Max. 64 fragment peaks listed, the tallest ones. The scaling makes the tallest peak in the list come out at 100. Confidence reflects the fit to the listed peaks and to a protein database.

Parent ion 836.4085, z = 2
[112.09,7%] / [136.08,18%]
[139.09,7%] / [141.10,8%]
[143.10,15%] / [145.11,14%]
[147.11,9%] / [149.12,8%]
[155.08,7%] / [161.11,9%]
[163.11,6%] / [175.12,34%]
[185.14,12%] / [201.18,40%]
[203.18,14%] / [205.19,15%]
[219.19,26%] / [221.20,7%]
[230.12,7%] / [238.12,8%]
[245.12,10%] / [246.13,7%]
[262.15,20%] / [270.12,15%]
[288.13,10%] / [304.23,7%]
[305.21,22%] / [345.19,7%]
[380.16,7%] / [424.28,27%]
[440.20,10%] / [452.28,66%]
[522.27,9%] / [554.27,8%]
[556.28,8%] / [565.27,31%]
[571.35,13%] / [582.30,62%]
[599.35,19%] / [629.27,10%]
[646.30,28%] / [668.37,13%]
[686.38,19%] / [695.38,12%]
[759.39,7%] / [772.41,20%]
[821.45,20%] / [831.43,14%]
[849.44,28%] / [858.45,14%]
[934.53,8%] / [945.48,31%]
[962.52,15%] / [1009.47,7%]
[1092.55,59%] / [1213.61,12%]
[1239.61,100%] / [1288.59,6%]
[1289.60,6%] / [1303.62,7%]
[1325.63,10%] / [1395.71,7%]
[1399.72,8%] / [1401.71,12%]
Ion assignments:
ion	m/z
imm. R-NH3	112.09
imm. Y	136.08
y1	175.12
y2-NH3	245.12
y2	262.15
intact tag	305.21
y3-CH4SO	345.19
a1	424.28
b1	452.28
a2	571.35
b2	599.35
y6-CH4SO	646.30
b3-H2O	668.37
b3	686.38
a4	821.45
b4-H2O	831.43
b4	849.44
a5	934.53
b5	962.52
y9-CH4SO	1009.47
Top candidate: (+304.21)-FFSYIPGM(+15.99)M(+15.99)SR (secure, 98%)
Chemical formula: C69[13C]7H114N17[15N]O20S2; Backbone bonds with an ion: 7 of 10; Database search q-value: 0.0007; Taxon: Phaeodactylum tricornutum; Measured neutral mass: 1670.802 Da; Order not fixed by the main ion series: P6-M9

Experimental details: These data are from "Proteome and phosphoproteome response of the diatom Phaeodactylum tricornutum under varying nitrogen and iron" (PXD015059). Origin (species): Phaeodactylum tricornutum. The peptides result from digestion with trypsin. Which instrument? LTQ Orbitrap Velos.